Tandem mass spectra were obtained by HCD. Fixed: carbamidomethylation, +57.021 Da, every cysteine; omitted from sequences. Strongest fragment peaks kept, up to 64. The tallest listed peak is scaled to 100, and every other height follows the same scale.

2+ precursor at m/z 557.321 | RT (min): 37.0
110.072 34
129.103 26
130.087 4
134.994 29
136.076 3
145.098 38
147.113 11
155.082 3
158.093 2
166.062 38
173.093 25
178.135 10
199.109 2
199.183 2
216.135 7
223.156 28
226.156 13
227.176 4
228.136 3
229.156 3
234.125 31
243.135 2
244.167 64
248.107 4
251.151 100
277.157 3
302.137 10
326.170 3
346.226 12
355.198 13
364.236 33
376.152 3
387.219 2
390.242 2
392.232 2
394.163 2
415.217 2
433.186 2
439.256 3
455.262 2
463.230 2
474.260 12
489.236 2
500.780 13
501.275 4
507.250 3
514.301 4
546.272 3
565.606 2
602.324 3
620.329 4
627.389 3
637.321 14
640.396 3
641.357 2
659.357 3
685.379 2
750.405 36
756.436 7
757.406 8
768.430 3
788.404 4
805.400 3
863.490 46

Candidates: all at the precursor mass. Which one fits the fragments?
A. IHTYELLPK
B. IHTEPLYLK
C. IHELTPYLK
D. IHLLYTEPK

D fits best.

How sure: near certain
What each peak is: 147.113 (y1); 244.167 (y2); 474.260 (y4); 637.321 (y5); 750.405 (y6); 863.490 (y7); 500.780 (y8++); 251.151 (b2); 364.236 (b3); 129.103 (y1-H2O); 130.087 (y1-NH3); 226.156 (y2-H2O); 355.198 (y3-H2O); 346.226 (b3-H2O); 223.156 (a2); 199.183 (LL-CO internal); 227.176 (LL internal); 277.157 (LY internal); 376.152 (YTE-H2O internal); 390.242 (LLY internal); 394.163 (YTE internal); 507.250 (LYTE internal); 110.072 (imm H); 136.076 (imm Y)